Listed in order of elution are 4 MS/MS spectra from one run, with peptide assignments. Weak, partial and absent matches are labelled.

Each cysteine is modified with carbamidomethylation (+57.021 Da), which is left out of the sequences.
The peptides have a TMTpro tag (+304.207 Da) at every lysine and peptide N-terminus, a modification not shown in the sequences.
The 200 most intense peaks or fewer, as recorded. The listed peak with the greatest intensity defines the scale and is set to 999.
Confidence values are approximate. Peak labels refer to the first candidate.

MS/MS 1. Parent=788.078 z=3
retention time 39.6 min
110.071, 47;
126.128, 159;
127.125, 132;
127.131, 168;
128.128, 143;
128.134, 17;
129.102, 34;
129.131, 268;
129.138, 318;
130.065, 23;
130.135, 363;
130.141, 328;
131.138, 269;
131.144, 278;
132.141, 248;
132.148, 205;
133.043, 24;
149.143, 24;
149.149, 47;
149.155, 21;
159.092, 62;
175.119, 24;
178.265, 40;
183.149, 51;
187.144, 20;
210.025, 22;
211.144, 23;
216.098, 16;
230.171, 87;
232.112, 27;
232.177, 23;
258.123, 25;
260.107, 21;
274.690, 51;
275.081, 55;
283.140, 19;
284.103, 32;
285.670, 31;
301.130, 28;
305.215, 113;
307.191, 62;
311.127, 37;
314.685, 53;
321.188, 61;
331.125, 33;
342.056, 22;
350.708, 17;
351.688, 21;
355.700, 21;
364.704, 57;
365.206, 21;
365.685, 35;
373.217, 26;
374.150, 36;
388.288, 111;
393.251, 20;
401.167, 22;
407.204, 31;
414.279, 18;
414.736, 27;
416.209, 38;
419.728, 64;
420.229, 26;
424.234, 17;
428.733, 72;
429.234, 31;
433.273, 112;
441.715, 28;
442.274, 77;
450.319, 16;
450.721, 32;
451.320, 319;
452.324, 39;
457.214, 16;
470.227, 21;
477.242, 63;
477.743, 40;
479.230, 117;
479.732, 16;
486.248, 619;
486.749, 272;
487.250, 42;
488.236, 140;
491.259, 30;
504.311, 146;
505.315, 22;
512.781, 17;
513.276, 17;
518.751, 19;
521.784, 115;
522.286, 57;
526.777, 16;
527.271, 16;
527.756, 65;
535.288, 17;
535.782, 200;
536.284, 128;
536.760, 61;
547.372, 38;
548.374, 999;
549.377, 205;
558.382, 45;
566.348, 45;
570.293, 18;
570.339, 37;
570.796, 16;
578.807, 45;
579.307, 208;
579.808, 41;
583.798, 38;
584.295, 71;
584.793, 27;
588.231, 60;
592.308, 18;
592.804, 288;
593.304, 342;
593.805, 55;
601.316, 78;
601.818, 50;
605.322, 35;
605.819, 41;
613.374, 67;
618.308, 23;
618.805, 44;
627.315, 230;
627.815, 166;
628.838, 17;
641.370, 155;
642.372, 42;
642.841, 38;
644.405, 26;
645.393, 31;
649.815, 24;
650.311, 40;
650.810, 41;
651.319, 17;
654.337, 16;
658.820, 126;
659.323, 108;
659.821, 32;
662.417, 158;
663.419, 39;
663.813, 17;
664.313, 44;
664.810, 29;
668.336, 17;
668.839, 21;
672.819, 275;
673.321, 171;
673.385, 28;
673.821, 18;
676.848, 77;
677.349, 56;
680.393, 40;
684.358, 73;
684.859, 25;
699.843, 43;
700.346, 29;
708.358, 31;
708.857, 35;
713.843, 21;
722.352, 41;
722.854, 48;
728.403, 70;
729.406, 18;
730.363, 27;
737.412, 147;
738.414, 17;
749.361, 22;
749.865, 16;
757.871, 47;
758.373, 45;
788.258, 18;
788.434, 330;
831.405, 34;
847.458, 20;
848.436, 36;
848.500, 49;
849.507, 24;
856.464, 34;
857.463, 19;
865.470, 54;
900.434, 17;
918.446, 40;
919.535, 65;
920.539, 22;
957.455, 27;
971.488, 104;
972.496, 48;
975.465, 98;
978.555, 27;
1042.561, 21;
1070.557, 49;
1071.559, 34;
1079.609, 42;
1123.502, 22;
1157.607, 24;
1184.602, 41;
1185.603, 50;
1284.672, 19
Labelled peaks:
- H immonium, 110.071
- reporter ion, 126.128
- reporter ion, 127.125
- reporter ion, 127.131
- reporter ion, 128.128
- reporter ion, 128.134
- reporter ion, 129.131
- reporter ion, 129.138
- reporter ion, 130.135
- reporter ion, 130.141
- reporter ion, 131.138
- reporter ion, 131.144
- reporter ion, 132.141
- reporter ion, 132.148
- C(cam) immonium, 133.043
- W immonium, 159.092
- int. SQ, 216.098
- int. CV-CO, 232.112
- int. AW, 258.123
- int. CV, 260.107
- y2^2, 274.690
- int. NC, 275.081
- int. WN, 301.130
- cleaved tag, 305.215
- b3^2, 321.188
- int. SQD, 331.125
- b4-H2O^2, 355.700
- b4^2, 364.704
- b4^2+i, 365.206
- int. VNC, 374.150
- b5-H2O^2, 419.728
- b5-H2O^2+i, 420.229
- b5^2, 428.733
- b5^2+i, 429.234
- b1, 433.273
- y1, 451.320
- y1+i, 452.324
- b6-H2O^2, 477.242
- b6-H2O^2+i, 477.743
- b6^2, 486.248
- b6^2+i, 486.749
- b6^2+2i, 487.250
- b2, 504.311
- b2+i, 505.315
- b7-H2O^2, 526.777
- b7-NH3^2, 527.271
- b7^2, 535.782
- b7^2+i, 536.284
- y2, 548.374
- y2+i, 549.377
- b8-H2O^2, 583.798
- b8-NH3^2, 584.295
- b8-NH3^2+i, 584.793
- b8^2, 592.804
- b8^2+i, 593.304
- b8^2+2i, 593.805
- a3, 613.374
- b3, 641.370
- b3+i, 642.372
- y3-H2O, 644.405
- y3-NH3, 645.393
- y3, 662.417
- y3+i, 663.419
- b9-H2O^2, 663.813
- b9^2, 672.819
- b9^2+i, 673.321
- b9^2+2i, 673.821
- b10-NH3^2, 713.843
- b10^2, 722.352
- b10^2+i, 722.854
- b4, 728.403
- b4+i, 729.406
- b11-NH3^2, 749.361
- b11-NH3^2+i, 749.865
- b11^2, 757.871
- b11^2+i, 758.373
- y4, 848.500
- y4+i, 849.507
- b5, 856.464
- b5+i, 857.463
- y5, 919.535
- y5+i, 920.539
- b6, 971.488
- b6+i, 972.496
- a7, 1042.561
- b7, 1070.557
- b7+i, 1071.559
- b8, 1184.602
- b8+i, 1185.603
Leading candidate: QAHSQDVNCVAWNPK
Estimated confidence: confident, 99%
Other candidates: none found

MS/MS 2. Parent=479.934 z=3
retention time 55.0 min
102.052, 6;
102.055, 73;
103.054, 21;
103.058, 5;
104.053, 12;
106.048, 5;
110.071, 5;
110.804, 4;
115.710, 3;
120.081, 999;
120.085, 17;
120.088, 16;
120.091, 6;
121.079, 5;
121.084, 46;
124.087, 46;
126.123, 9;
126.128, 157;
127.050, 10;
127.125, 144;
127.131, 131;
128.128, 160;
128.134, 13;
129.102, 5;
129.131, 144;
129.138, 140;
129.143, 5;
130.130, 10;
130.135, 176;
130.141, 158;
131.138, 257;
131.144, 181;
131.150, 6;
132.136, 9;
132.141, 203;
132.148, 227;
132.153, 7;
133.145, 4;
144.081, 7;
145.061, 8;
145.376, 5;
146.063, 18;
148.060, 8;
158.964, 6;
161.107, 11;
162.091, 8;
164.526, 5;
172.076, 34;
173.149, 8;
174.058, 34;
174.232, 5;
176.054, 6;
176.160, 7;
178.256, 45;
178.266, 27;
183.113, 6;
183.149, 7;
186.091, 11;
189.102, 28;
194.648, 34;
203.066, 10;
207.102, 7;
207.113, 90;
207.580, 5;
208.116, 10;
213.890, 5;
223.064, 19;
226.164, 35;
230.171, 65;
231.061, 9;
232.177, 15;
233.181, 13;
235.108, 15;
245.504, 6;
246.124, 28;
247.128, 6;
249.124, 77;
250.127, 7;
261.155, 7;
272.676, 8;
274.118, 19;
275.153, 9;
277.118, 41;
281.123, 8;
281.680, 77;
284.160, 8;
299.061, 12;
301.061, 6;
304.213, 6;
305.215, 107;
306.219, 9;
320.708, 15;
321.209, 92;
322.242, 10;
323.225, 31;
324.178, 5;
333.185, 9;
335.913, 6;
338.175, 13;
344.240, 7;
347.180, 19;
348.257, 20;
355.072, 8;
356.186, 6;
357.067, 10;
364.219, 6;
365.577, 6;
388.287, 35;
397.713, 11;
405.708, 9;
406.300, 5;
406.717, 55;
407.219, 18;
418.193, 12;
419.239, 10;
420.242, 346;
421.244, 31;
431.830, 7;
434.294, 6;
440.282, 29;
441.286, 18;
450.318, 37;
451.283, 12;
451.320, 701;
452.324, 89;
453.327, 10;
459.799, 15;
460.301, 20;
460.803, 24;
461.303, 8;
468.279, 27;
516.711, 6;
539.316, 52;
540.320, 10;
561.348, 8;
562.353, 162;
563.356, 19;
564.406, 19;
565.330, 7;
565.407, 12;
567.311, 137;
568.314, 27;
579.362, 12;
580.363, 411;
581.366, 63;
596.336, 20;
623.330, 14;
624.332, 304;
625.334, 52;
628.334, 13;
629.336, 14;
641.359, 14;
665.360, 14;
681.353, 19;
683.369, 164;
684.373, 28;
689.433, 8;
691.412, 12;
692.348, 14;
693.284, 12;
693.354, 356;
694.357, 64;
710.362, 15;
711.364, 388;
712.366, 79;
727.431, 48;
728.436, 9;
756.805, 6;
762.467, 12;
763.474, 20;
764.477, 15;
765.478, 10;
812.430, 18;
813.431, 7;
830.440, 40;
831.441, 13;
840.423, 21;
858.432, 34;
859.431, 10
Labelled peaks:
- E immonium, 102.055
- E immonium+i, 103.058
- F immonium, 120.081
- reporter ion, 126.123
- reporter ion, 126.128
- int. GS-H2O, 127.050
- reporter ion, 127.125
- reporter ion, 127.131
- reporter ion, 128.128
- reporter ion, 128.134
- reporter ion, 129.131
- reporter ion, 129.138
- reporter ion, 129.143
- reporter ion, 130.130
- reporter ion, 130.135
- reporter ion, 130.141
- reporter ion, 131.138
- reporter ion, 131.144
- reporter ion, 131.150
- reporter ion, 132.136
- reporter ion, 132.141
- reporter ion, 132.148
- reporter ion, 132.153
- reporter ion, 133.145
- int. GS, 145.061
- int. SF-CO, 207.113
- int. SF-CO+i, 208.116
- y1^2, 226.164
- int. SF, 235.108
- int. FE-CO, 249.124
- int. FE-CO+i, 250.127
- int. FE, 277.118
- y2-H2O^2, 281.680
- cleaved tag, 305.215
- cleaved tag+i, 306.219
- y3^2, 364.219
- b1, 420.242
- b1+i, 421.244
- y1-NH3, 434.294
- y1, 451.320
- y1+i, 452.324
- y1+2i, 453.327
- a2, 539.316
- a2+i, 540.320
- y2-H2O, 562.353
- y2-H2O+i, 563.356
- b2, 567.311
- b2+i, 568.314
- y2, 580.363
- y2+i, 581.366
- a3, 596.336
- b3, 624.332
- b3+i, 625.334
- a4, 683.369
- a4+i, 684.373
- b4-H2O, 693.354
- b4-H2O+i, 694.357
- b4, 711.364
- b4+i, 712.366
- y3, 727.431
- y3+i, 728.436
- a5, 830.440
- a5+i, 831.441
- b5-H2O, 840.423
- b5, 858.432
- b5+i, 859.431
Leading candidate: DFGSFEK
Estimated confidence: confident, 99%
Other candidates: none found

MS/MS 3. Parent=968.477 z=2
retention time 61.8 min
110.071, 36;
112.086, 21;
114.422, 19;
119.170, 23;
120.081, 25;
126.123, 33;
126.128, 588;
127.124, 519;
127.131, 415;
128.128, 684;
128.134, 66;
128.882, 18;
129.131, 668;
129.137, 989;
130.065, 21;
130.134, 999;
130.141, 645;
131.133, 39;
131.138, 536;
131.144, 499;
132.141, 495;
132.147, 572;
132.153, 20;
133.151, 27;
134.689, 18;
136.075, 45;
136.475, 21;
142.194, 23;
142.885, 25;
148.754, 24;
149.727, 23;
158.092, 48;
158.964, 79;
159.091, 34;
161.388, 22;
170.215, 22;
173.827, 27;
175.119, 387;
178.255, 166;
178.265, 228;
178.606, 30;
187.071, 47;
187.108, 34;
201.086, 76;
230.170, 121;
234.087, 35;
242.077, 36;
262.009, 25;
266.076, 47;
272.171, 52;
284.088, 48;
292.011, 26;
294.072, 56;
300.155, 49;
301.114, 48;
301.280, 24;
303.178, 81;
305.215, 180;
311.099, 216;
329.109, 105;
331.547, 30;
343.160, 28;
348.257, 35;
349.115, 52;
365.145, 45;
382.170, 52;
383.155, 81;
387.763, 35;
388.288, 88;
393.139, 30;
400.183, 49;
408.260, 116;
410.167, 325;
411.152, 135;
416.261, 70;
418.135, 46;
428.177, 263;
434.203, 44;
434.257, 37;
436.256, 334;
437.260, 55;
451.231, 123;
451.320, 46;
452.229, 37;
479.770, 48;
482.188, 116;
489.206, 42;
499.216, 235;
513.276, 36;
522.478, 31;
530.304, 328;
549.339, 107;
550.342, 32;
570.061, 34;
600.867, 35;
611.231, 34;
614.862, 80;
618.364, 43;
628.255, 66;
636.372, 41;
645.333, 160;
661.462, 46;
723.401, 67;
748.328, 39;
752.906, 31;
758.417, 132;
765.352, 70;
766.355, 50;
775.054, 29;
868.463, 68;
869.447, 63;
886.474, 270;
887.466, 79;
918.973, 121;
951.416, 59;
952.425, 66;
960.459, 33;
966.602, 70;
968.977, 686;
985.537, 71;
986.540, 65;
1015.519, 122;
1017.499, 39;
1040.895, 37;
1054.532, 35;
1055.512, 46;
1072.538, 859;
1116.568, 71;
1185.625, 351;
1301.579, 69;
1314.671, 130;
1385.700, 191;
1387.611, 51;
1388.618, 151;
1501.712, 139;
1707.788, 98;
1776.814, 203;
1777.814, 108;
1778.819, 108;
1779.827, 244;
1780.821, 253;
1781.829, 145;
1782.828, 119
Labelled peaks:
- R-NH3 immonium, 112.086
- F immonium, 120.081
- reporter ion, 126.123
- reporter ion, 126.128
- reporter ion, 127.124
- reporter ion, 127.131
- reporter ion, 128.128
- reporter ion, 128.134
- reporter ion, 129.131
- reporter ion, 129.137
- reporter ion, 130.134
- reporter ion, 130.141
- reporter ion, 131.133
- reporter ion, 131.138
- reporter ion, 131.144
- reporter ion, 132.141
- reporter ion, 132.147
- reporter ion, 132.153
- reporter ion, 133.151
- Y immonium, 136.075
- y1-NH3, 158.092
- y1, 175.119
- int. GEN, 301.114
- cleaved tag, 305.215
- int. VGEN, 400.183
- a1, 408.260
- y3-NH3, 434.203
- b1, 436.256
- b1+i, 437.260
- y3, 451.231
- y3+i, 452.229
- b2, 549.339
- b2+i, 550.342
- b3-H2O, 618.364
- b3, 636.372
- b4, 723.401
- y6-NH3, 748.328
- y6, 765.352
- y6+i, 766.355
- b5-H2O, 868.463
- b5, 886.474
- y8, 951.416
- y8+i, 952.425
- b6, 985.537
- b6+i, 986.540
- y12, 1387.611
Leading candidate: MISSYVGENAEFER
Estimated confidence: confident, 99%
Other candidates: none found

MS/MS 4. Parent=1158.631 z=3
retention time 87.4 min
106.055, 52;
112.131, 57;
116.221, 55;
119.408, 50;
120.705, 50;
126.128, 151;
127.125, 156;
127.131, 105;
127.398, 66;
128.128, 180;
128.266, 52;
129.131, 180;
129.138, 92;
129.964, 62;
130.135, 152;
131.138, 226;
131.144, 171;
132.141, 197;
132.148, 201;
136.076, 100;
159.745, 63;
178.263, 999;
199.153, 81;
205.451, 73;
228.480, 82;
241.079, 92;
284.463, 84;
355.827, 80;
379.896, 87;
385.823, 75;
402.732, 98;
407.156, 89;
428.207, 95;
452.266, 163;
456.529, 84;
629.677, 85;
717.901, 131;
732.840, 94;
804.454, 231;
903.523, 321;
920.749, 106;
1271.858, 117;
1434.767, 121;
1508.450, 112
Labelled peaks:
- reporter ion, 126.128
- reporter ion, 127.125
- reporter ion, 127.131
- reporter ion, 128.128
- reporter ion, 129.131
- reporter ion, 129.138
- reporter ion, 130.135
- reporter ion, 131.138
- reporter ion, 131.144
- reporter ion, 132.141
- reporter ion, 132.148
- Y immonium, 136.076
- int. YDQ, 407.156
- y11^2, 717.901
- b7, 804.454
- b8, 903.523
- y11, 1434.767
Leading candidate: GSVAGGAVYLVYDQELLGPSDKSEAALR
Estimated confidence: tentative, 60%
Other candidates: anything else (tentative, 40%)

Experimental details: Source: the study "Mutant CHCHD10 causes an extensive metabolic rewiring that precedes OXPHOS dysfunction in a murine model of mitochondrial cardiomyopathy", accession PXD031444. The analysed material came from Mus musculus. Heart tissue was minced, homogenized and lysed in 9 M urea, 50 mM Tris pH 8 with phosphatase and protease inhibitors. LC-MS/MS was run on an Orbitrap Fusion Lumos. Proteins were subjected to digestion with trypsin. Peptides were fragmented with HCD and the spectra were recorded on Orbitrap Fusion Lumos.